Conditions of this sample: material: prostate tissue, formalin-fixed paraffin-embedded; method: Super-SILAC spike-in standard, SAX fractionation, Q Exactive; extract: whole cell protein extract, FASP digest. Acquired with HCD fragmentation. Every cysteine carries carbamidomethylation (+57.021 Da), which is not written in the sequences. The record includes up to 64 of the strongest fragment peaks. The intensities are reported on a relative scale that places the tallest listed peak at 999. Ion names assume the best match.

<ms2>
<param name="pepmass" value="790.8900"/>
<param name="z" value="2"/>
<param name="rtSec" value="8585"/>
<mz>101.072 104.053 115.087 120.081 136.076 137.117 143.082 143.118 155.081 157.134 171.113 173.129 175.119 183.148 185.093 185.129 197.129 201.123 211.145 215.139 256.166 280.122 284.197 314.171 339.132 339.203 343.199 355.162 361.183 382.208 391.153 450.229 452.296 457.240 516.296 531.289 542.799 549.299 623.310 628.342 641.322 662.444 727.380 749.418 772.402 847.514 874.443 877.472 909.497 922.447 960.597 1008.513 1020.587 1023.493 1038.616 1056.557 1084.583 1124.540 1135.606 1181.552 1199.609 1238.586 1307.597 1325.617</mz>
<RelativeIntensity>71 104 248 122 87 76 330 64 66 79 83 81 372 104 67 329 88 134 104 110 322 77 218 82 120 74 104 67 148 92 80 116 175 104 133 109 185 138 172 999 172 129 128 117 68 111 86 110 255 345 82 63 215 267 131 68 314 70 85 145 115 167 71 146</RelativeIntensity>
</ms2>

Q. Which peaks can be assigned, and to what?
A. imm. M 104.053; a1+ 115.087; imm. Y 136.076; b1+ 143.082; internal-GI-CO 143.118; internal-PG 155.081; internal-IA-CO 157.134; internal-GI 171.113; internal-LS-CO 173.129; y1+ 175.119; internal-IA 185.129; internal-LS 201.123; b2+ 256.166; internal-PGIA 339.203; b3+ 343.199; y3+ 361.183; b4-H2O+ 382.208; b5+ 457.240; y5+ 531.289; y6+ 628.342; b7-H2O+ 641.322; y8+ 922.447; y9+ 1023.493; y10+ 1124.540; y12+ 1238.586; y13-H2O+ 1307.597; y13+ 1325.617

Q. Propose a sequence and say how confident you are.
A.
1. [+43.0058]-VLSGGTTMYPGIADR (prob. 99%)

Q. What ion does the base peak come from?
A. m/z 628.342 is y6+: the last 6 residues (PGIADR), charge 1+.